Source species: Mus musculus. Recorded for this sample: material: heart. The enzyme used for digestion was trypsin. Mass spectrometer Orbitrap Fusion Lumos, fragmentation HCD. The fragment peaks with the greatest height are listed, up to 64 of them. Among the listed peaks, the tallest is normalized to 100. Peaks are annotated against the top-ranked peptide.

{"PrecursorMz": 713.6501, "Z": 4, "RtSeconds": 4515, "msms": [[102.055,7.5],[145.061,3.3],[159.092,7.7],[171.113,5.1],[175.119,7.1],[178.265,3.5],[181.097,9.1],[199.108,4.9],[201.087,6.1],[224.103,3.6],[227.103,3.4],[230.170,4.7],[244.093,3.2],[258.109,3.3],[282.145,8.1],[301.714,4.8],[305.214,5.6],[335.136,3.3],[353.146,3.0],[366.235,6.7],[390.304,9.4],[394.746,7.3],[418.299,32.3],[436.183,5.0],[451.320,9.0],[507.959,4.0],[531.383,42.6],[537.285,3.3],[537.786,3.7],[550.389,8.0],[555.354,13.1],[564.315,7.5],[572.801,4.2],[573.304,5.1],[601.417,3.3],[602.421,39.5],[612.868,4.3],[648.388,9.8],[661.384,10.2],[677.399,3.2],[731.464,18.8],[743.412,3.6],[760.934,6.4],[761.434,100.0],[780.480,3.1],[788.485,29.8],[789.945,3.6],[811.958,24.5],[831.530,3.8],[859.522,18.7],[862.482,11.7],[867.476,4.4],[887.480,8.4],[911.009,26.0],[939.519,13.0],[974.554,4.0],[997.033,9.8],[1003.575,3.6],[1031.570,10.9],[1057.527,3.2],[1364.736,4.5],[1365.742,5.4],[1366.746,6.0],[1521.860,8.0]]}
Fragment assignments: 102.055: imm E, 171.113: PT-28 internal, 175.119: y1, 181.097: PT-18 internal, 199.108: PT internal, 201.087: AE internal, 227.103: PE internal, 244.093: GAN[+0.9840] internal, 258.109: AEG internal, 305.214: intact tag, 390.304: a1, 418.299: b1, 507.959: y10^3, 531.383: b2, 555.354: y6^2, 564.315: y4, 602.421: b3, 612.868: y7^2, 648.388: y8^2, 677.399: y5, 731.464: b4, 761.434: y10^2, 788.485: b5, 811.958: y11^2, 831.530: a6, 859.522: b6, 862.482: y12^2, 911.009: y13^2, 939.519: y14^2, 974.554: b7, 997.033: y15^2, 1003.575: a8, 1031.570: b8, 1521.860: y10
Putative peptide: [+304.2071]-IIAEGAN[+0.9840]GPTTPEADK[+304.2071]IFLER (99%)
Modified residues: a TMTpro tag on the N-terminus, deamidation on N7 and a TMTpro tag on K16 | Monoisotopic mass: 2850.5624 Da | From protein: Glutamate dehydrogenase 1, mitochondrial (Glud1, P26443) | Order not fixed by the main ion series: P12-E13, F18-E20